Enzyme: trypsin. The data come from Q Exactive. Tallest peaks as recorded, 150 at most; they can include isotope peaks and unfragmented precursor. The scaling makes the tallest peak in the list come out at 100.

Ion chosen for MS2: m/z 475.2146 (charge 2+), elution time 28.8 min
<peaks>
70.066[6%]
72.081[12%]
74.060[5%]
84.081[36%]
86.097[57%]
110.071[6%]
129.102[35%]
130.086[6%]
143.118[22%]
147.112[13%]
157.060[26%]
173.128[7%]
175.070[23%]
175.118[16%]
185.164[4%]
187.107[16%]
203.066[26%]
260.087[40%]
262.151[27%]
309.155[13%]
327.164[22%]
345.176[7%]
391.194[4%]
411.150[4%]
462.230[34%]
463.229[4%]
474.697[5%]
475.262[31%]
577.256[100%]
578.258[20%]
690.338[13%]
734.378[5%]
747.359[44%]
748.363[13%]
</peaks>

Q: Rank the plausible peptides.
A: SDGIDAESR (prob. 0.99)

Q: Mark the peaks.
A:
y1 175.118
y2 262.151
y3 391.194
y4 462.230
y5 577.256
y6 690.338
y7 747.359
b2 203.066
b3 260.087
a2 175.070
immonium L/I 86.097
y4 isotope 463.229
y5 isotope 578.258
y7 isotope 748.363

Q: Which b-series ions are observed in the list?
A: b2 and b3.

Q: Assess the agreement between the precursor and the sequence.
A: Calculation gives m/z 475.2147, hence an error of -0.2 ppm.

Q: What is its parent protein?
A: Target of rapamycin complex 1 subunit TCO89 (TCO89, Q08921), residues 582 to 590.